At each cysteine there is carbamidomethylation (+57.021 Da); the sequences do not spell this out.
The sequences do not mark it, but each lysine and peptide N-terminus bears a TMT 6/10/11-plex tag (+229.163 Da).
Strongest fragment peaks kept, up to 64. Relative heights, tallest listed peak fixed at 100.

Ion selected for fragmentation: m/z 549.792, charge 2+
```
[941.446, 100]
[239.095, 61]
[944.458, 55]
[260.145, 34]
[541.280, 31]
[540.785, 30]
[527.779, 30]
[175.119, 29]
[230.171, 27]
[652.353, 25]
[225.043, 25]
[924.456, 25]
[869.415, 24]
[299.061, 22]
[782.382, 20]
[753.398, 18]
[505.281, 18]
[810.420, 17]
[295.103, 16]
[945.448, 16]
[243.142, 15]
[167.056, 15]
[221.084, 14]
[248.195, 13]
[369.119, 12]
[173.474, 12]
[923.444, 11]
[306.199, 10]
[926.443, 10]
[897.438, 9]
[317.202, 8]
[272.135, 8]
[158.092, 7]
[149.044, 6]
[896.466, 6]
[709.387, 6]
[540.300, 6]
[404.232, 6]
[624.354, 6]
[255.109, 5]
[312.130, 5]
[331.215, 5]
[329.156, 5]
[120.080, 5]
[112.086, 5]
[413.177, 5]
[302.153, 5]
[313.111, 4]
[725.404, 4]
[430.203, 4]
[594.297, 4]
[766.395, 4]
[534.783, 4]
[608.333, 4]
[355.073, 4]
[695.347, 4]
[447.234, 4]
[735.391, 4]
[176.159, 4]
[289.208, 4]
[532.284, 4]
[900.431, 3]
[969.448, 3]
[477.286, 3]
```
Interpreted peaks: {"175.12": "y1", "447.23": "y4", "594.30": "y5", "695.35": "y6", "782.38": "y7", "317.20": "b1", "404.23": "b2", "505.28": "b3", "652.35": "b4", "753.40": "b5", "810.42": "b6", "924.46": "b7", "158.09": "y1-NH3", "272.14": "y2-NH3", "329.16": "y3-NH3", "430.20": "y4-NH3", "735.39": "b5-H2O", "289.21": "a1", "477.29": "a3", "624.35": "a4", "725.40": "a5", "896.47": "a7", "540.79": "prec-H2O++", "541.28": "prec-NH3++", "112.09": "imm R-NH3", "120.08": "imm F", "230.17": "tag ion"}
Likeliest peptide: SSTFTGNR
Probability: 0.99
Mods: only the fixed ones | Formula: C43[13C]4H76N13[15N]O16 | Theoretical neutral mass: 1097.5668 Da | Share of listed intensity explained: 36% | From protein: SRCR domain-containing protein (CHLRE_04g229550v5, A0A2K3DUX9) | Neutral mass: 1097.569 Da | Residues whose order the peaks leave open: none

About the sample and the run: The sample analysed here came from Chlamydomonas reinhardtii. The study examines extracellular vesicles released by the green microalga Chlamydomonas reinhardtii at different growth stages and under nitrogen depletion. EV proteomes were compared across logarithmic growth, nitrogen depletion and plateau (stationary) stage cultures, each in triplicate. Conditions of this sample: material: extracellular vesicles from culture medium. Enzymatic digestion was performed using trypsin. Instrument: Orbitrap Fusion (fragmentation by HCD).